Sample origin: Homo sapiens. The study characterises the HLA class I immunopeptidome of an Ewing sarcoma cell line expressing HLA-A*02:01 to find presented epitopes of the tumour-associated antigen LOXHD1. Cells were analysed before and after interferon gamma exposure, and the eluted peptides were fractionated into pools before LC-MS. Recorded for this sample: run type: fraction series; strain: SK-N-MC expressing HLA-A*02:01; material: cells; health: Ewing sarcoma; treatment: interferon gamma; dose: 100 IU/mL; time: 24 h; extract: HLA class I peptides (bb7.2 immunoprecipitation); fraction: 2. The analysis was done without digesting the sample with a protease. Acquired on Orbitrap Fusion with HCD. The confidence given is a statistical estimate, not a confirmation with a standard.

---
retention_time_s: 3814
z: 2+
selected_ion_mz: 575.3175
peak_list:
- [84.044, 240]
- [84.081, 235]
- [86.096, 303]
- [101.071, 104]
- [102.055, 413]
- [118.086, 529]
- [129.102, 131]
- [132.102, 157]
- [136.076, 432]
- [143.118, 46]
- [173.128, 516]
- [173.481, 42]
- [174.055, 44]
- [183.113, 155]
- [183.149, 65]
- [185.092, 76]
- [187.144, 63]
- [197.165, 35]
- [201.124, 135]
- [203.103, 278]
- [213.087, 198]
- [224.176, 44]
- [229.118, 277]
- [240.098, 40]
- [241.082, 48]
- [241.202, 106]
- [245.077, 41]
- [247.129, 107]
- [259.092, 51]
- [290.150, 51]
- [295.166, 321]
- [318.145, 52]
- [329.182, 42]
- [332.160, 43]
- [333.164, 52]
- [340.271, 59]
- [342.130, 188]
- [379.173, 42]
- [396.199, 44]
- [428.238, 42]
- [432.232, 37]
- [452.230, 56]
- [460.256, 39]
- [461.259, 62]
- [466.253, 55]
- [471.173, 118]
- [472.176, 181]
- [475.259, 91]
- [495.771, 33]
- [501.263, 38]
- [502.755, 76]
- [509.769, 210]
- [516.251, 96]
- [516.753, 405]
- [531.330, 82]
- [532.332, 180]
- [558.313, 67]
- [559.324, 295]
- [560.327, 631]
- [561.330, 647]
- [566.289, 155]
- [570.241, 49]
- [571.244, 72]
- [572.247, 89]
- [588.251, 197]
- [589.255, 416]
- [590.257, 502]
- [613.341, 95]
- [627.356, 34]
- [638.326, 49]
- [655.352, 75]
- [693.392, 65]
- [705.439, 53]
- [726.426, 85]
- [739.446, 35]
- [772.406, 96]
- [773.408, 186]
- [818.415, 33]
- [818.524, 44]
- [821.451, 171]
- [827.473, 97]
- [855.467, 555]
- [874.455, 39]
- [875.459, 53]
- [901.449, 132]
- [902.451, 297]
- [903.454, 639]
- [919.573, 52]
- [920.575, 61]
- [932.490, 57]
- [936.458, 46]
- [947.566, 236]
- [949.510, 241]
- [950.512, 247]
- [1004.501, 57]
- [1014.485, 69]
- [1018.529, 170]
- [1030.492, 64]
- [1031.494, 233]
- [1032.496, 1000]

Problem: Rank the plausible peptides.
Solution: {"SLQQRLEYI": "99%"}

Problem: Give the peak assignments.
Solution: y1+ (132.102), y2+ (295.166), y5+ (693.392), y6+ (821.451), y7+ (949.510), y7++ (475.259), b2+ (201.124), b3+ (329.182), b5+ (613.341), b6+ (726.426), b7+ (855.467), b7++ (428.238), b8+ (1018.529), b8++ (509.769), y7-NH3+ (932.490), y7-H2O++ (466.253), b2-H2O+ (183.113), a2+ (173.128), a7+ (827.473), immonium E-H2O (84.044), immonium L/I (86.096), immonium Q (101.071), immonium E (102.055), immonium Y (136.076), y7+ M+1 (950.512)